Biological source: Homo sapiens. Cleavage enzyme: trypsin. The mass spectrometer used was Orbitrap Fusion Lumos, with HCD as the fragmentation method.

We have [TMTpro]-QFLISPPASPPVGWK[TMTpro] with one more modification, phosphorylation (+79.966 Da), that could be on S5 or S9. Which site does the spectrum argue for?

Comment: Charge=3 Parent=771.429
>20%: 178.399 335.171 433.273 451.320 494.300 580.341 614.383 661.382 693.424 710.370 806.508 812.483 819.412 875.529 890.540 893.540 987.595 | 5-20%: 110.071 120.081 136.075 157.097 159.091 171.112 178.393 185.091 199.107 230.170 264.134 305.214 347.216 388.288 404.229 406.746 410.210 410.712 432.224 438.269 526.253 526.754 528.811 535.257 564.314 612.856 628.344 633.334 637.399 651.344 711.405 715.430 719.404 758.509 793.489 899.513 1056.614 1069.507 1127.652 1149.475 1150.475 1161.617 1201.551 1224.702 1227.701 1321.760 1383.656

Modification at S9 explains y10^2+ at 710.370 and b5 at 893.540; modification at S5 does not. Modification site S9, peptide [TMTpro]-QFLISPPAS[Phospho]PPVGWK[TMTpro].

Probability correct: 0.99
Peaks accounted for:
m/z 893.540: b5
m/z 661.382: y10-H3PO4^2+
m/z 693.424: b3
m/z 451.320: y1
m/z 806.508: b4
m/z 494.300: y6^2+
m/z 890.540: y5
m/z 580.341: b2
m/z 987.595: y6
m/z 875.529: b5-H2O
m/z 710.370: y10^2+
m/z 433.273: b1
m/z 637.399: y2
m/z 1056.614: y7-H3PO4
m/z 793.489: y4
m/z 305.214: intact tag
m/z 1224.702: y9-H3PO4
m/z 120.081: immonium F
m/z 1127.652: y8-H3PO4
m/z 528.811: y7-H3PO4^2+
m/z 159.091: immonium W
m/z 1227.701: b9-H3PO4
m/z 157.097: int(VG)
m/z 1321.760: y10-H3PO4
m/z 185.091: int(SP)
m/z 612.856: y9-H3PO4^2+